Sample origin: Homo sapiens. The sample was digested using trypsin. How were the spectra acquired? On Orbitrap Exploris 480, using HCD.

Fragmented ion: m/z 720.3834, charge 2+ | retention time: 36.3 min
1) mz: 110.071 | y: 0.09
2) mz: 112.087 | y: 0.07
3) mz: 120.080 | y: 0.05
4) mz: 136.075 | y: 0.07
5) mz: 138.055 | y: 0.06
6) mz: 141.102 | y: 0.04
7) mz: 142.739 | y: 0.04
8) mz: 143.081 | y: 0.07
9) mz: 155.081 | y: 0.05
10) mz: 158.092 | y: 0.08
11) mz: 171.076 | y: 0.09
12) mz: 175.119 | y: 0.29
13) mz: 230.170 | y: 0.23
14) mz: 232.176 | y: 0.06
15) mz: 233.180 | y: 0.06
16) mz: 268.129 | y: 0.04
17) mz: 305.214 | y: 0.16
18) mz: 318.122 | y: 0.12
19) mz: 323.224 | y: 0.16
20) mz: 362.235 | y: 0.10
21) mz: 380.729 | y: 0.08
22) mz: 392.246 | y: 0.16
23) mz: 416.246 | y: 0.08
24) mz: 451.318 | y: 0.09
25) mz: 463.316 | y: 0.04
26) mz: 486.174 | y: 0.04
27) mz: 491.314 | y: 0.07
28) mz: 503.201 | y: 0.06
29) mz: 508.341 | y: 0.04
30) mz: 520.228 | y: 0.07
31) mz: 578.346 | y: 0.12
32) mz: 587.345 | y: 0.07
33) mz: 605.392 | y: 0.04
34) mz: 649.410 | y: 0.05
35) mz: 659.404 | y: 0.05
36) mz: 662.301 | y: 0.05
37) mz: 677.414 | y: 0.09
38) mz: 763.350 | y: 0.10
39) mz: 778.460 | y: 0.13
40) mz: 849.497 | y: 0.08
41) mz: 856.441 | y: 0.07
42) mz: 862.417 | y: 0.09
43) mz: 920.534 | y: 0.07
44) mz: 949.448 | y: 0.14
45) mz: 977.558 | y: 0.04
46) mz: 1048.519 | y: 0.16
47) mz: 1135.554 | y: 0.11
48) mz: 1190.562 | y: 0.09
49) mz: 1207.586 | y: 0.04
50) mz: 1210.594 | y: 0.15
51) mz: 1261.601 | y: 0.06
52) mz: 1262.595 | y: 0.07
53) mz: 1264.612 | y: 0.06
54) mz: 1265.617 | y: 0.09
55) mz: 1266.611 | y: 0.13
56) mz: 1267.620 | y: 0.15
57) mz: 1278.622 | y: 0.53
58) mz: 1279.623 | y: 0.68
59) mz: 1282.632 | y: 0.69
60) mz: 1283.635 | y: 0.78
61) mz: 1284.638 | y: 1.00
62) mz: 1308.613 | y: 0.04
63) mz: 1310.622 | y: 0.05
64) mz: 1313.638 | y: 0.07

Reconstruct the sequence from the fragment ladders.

Precursor m/z 720.3834 at 2+ works out to 1438.752 Da neutral mass.

The y ions, taken from the C-terminus, build up from water plus a proton (19.018):
y1 175.119: +156.101 = R
y? 520.228: +345.109 = a stretch of undetermined residues
y? 662.301: +142.073 = a mass that would fit A + A
y? 763.350: +101.049 = T
y? 862.417: +99.067 = V
y? 949.448: +87.031 = S
y? 1048.519: +99.071 = V
Remainder from the last y ion to MH+: 391.24 = S with the terminal +304.21

b series, N-terminal end first, starting from the mass of a proton (1.007):
b1 392.246: +391.239 = S with the terminal +304.21
b2 491.314: +99.068 = V
b3 578.346: +87.032 = S
b4 677.414: +99.068 = V
b5 778.460: +101.046 = T
b6 849.497: +71.037 = A
b7 920.534: +71.037 = A
b8 977.558: +57.024 = G
From the final b ion to the whole peptide (MH+ minus water): 444.19 = a stretch of undetermined residues

Joining the ladders at b 977.558 and y 175.119: 288.09 = a gap, perhaps C(+57.02) + Q

So far the sequence reads (tmtpro)-SVSVTAAG<gap 288.09>R, with masses in place of the unread parts.

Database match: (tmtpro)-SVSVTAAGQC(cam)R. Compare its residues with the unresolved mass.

288.09 Da is QC(cam), whose residues add up to 288.089.
Calculated mass 1438.752 Da; observed 1438.752 Da.

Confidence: near certain, 99%
Assigned peaks:
m/z 175.119: y1+ +R
m/z 520.228: y4+ +GQC(cam)
m/z 662.301: y6+ +AA
m/z 763.350: y7+ +T
m/z 862.417: y8+ +V
m/z 949.448: y9+ +S
m/z 1048.519: y10+ +V
m/z 392.246: b1+ +(tmtpro)-S
m/z 491.314: b2+ +V
m/z 578.346: b3+ +S
m/z 677.414: b4+ +V
m/z 778.460: b5+ +T
m/z 849.497: b6+ +A
m/z 920.534: b7+ +A
m/z 977.558: b8+ +G
m/z 158.092: y1-NH3+
m/z 318.122: y2-NH3+
m/z 503.201: y4-NH3+
m/z 659.404: b4-H2O+
m/z 463.316: a2+
m/z 112.087: R-NH3 immonium
m/z 305.214: intact tag